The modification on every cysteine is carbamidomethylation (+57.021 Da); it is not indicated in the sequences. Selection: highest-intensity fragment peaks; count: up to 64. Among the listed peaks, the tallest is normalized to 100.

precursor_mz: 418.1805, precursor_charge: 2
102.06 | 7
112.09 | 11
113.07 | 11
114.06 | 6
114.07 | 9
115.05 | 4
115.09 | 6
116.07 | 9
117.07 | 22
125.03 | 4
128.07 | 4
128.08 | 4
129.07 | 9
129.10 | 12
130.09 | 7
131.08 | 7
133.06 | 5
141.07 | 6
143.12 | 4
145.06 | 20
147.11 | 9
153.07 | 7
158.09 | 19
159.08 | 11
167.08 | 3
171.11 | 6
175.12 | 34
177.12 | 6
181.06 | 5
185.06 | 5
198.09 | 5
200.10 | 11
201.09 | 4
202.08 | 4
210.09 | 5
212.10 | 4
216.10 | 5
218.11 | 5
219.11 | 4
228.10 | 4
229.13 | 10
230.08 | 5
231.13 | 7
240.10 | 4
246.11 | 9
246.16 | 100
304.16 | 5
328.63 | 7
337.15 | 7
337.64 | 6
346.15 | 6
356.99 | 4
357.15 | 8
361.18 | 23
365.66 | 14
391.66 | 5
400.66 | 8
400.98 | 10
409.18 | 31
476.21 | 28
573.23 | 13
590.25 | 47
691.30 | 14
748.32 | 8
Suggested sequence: SGTNDDAR - 0.99
Chemical formula: C30H50N12O16
Mass error: -0.4 ppm
Backbone bonds with an ion: 7 of 7
Precursor neutral mass: 834.346 Da
Peak labels: 112.09 [immonium R-NH3], 117.07 [a2], 131.08 [int(GT-CO)], 141.07 [int(GT-H2O)], 145.06 [b2], 158.09 [y1-NH3], 159.08 [int(GT)], 175.12 [y1], 198.09 [int(TN-H2O)], 202.08 [int(ND-CO)], 216.10 [int(TN)], 218.11 [a3], 228.10 [b3-H2O], 229.13 [y2-NH3], 230.08 [int(ND)], 246.11 [b3], 246.16 [y2], 337.15 [y6-H2O^2], 337.64 [y6-NH3^2], 346.15 [y6^2], 361.18 [y3], 365.66 [y7-H2O^2], 409.18 [p-H2O^2], 476.21 [y4], 573.23 [y5-NH3], 590.25 [y5], 691.30 [y6], 748.32 [y7]

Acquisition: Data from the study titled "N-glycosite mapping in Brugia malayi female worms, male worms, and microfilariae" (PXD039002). The biological source of the sample is Brugia malayi. Conditions of this sample: material: whole worms; time: adult male; treatment: PNGase F deglycosylation in 18O water; extract: total tryptic peptides (no enrichment). The digestion used trypsin. Data acquired on Q Exactive.